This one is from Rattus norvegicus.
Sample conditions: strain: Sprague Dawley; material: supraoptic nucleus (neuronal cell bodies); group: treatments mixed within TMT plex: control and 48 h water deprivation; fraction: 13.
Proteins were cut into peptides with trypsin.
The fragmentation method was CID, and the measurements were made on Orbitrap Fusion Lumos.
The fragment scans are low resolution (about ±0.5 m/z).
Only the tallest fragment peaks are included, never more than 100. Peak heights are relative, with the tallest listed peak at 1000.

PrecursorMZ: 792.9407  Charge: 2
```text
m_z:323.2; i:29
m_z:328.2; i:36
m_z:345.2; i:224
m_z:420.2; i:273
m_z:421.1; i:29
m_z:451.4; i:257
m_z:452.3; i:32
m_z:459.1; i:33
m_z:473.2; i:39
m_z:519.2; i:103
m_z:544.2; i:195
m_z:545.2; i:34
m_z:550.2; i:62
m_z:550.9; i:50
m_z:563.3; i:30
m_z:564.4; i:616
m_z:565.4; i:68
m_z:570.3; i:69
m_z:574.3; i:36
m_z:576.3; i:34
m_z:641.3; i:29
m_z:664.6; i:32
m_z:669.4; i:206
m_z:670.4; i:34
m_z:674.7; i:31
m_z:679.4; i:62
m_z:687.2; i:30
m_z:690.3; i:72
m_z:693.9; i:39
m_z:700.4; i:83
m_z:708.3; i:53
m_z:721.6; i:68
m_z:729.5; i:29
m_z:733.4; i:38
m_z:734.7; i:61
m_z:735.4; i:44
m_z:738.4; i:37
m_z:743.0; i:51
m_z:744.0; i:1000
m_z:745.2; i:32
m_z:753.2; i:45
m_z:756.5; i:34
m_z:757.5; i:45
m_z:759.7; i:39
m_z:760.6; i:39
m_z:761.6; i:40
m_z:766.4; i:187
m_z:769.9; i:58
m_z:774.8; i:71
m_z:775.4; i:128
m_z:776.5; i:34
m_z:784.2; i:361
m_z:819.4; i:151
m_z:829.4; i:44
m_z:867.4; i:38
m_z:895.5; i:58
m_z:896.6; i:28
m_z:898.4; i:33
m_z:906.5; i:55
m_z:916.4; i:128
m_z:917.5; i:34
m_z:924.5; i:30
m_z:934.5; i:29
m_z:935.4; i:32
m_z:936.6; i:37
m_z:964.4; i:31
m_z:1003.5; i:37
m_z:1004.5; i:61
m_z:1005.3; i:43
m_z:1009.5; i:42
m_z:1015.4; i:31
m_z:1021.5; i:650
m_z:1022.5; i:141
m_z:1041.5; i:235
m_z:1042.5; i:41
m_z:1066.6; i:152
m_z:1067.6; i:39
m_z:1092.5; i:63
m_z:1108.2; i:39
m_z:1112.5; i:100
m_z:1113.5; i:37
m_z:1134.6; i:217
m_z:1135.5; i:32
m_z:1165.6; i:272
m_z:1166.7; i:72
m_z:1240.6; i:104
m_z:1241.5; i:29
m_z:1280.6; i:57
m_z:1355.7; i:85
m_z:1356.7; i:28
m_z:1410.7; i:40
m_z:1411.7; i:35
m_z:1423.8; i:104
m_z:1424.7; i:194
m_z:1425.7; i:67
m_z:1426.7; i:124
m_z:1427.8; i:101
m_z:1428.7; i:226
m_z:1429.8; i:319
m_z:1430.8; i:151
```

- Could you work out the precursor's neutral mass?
  1583.867 Da, i.e. (m/z − 1.00728) × 2.

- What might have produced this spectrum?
  - (tmtpro)-DVGNESDIK(tmtpro) - 99%

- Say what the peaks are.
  {"451.4": "y1", "564.4": "y2", "679.4": "y3", "766.4": "y4", "895.5": "y5", "1009.5": "y6", "1066.6": "y7", "1165.6": "y8", "420.2": "b1", "519.2": "b2", "576.3": "b3", "690.3": "b4", "819.4": "b5", "906.5": "b6", "1021.5": "b7", "1134.6": "b8", "1003.5": "b7-H2O", "1004.5": "b7-NH3", "784.2": "precursor-H2O++", "421.1": "b1 isotope", "452.3": "y1 isotope", "565.4": "y2 isotope", "896.6": "y5 isotope", "1005.3": "b7-NH3 isotope", "1022.5": "b7 isotope", "1067.6": "y7 isotope", "1135.5": "b8 isotope", "1166.7": "y8 isotope"}